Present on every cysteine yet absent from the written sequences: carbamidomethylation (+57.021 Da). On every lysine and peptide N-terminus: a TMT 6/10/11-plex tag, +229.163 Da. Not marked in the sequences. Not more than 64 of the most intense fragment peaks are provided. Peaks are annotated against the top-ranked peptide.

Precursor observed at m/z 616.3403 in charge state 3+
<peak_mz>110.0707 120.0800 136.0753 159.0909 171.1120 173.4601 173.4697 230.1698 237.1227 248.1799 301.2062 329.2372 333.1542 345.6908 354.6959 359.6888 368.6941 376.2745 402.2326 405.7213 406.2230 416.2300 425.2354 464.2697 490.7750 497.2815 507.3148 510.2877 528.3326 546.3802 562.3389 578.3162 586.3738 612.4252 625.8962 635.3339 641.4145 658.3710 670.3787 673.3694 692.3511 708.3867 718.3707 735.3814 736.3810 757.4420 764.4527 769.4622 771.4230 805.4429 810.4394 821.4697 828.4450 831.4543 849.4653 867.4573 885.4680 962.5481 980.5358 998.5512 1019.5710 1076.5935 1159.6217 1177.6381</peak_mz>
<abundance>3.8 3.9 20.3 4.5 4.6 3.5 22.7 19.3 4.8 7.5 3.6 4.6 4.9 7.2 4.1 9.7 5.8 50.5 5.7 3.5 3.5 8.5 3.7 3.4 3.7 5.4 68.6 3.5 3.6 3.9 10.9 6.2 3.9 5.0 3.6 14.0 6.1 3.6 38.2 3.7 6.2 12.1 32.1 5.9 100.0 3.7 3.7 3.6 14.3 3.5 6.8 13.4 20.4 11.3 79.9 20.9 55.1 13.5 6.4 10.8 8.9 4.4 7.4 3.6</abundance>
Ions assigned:
- 376.2745: y1 +K
- 507.3148: y2 +M
- 670.3787: y3 +Y
- 771.4230: y4 +T
- 828.4450: y5 +G
- 885.4680: y6 +G
- 998.5512: y7 +L
- 301.2062: b1 +A
- 464.2697: b2 +Y
- 578.3162: b4 +GG
- 635.3339: b5 +G
- 736.3810: b6 +T
- 849.4653: b7 +I
- 962.5481: b8 +L
- 1019.5710: b9 +G
- 1076.5935: b10 +G
- 1177.6381: b11 +T
- 810.4394: y5-H2O
- 405.7213: y5-H2O²⁺
- 867.4573: y6-H2O
- 980.5358: y7-H2O
- 490.7750: y7-H2O²⁺
- 718.3707: b6-H2O
- 831.4543: b7-H2O
- 1159.6217: b11-H2O
- 708.3867: a6
- 821.4697: a7
- 171.1120: LG internal
- 136.0753: Y immonium
- 230.1698: cleaved tag
- 406.2230: y5-H2O²⁺ M+1
Likeliest peptide: AYGGGTILGGTYMK (0.99)
Elemental formula: C78[13C]8H137N17[15N]2O23S
Theoretical neutral mass: 1846.0065 Da
Explained intensity: 78%
Bonds covered: 12 of 13
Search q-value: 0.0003
Protein: D-amino-acid oxidase-like protein (CTHT_0037050, G0S7P3)
Location: 246-259
Measured neutral mass: 1845.999 Da

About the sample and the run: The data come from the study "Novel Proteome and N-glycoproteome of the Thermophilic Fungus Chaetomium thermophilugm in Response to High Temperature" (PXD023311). Biological source: Thermochaetoides thermophila. Peptides were produced with trypsin as the protease. Mass spectrometer Q Exactive Plus, fragmentation HCD.